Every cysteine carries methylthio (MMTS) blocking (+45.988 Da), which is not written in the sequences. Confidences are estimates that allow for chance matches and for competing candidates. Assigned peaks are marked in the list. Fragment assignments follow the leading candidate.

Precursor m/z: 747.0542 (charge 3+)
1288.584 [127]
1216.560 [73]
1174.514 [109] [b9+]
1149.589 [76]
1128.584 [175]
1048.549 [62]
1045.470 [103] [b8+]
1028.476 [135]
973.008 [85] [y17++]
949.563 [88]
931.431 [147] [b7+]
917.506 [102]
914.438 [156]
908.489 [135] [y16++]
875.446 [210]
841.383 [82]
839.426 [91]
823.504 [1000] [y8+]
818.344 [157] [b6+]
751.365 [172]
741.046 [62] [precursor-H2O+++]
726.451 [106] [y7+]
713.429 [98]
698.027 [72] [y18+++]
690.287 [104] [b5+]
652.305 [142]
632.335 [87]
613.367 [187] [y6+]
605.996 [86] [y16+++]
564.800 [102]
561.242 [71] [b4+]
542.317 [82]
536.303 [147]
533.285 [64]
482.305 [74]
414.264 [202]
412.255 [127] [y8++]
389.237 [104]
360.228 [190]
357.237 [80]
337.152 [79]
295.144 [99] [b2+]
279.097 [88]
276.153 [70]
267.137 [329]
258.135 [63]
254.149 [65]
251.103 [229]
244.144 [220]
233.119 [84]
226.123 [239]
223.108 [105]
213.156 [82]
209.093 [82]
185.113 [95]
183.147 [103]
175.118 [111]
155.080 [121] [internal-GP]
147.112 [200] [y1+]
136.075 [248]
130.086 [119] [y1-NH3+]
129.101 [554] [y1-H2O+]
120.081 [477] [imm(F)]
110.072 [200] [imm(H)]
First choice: FFEHEQLNENKPLAQGPLK 99%
Calculated mass: 2238.1433 Da
Share of listed intensity explained: 45%
Cleavages seen: 13 of 18
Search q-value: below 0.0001
Source protein: 5'-nucleotidase, cytosolic IB (NT5C1B, F1NV37)

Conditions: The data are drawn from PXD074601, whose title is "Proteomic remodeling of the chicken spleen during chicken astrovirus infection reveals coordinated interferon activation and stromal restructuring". Sample origin: Gallus gallus. Digestion was done with trypsin. Which instrument? Q Exactive.